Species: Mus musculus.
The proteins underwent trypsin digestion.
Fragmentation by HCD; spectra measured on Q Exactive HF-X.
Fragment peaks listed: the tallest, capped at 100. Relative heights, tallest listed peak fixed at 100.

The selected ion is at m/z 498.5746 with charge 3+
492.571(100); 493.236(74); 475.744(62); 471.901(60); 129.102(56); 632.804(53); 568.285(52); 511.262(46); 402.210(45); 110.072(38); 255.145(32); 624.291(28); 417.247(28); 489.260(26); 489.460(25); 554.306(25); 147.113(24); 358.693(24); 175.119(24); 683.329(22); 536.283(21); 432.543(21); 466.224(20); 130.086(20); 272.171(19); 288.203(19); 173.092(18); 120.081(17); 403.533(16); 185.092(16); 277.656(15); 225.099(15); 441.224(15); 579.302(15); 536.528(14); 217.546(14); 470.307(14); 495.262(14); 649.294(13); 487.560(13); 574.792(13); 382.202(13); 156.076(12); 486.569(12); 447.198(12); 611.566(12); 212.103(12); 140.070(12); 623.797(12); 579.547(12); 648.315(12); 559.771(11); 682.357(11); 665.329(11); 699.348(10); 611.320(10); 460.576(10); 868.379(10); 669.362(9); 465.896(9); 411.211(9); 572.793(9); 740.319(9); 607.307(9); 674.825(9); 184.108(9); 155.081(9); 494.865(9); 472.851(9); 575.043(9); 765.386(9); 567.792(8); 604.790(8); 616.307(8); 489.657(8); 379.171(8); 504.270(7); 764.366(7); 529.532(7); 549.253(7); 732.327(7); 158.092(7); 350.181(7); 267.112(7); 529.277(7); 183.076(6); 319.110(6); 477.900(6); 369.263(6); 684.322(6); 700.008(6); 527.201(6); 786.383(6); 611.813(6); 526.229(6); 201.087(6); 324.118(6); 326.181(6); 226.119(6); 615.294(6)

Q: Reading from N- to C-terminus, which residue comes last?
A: Arginine, R.

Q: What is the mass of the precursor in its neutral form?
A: 1492.702 Da, the result of (m/z minus 1.00728) times 3.

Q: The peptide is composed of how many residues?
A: The peptide is 14 residues long.

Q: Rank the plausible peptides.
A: {"QTENAFSPSRSGGR": 0.99}

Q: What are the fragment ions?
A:
y1 175.119
y7^2 358.693
y8^2 402.210
y9^2 475.744
y10^2 511.262
y11^2 568.285
y12^2 632.804
y13^2 683.329
b10^2 559.771
y1-NH3 158.092
y7-NH3 699.348
y7-NH3^2 350.181
y8-NH3 786.383
y12-H2O^2 623.797
y12-NH3^2 624.291
b2-H2O 212.103
b5-H2O 526.229
parent-H2O^3 492.571
imm F 120.081

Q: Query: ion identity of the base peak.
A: m/z 492.571: parent-H2O^3, the whole peptide after loss of water.

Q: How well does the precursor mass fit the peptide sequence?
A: +0.1 ppm, based on a calculated m/z of 498.5746.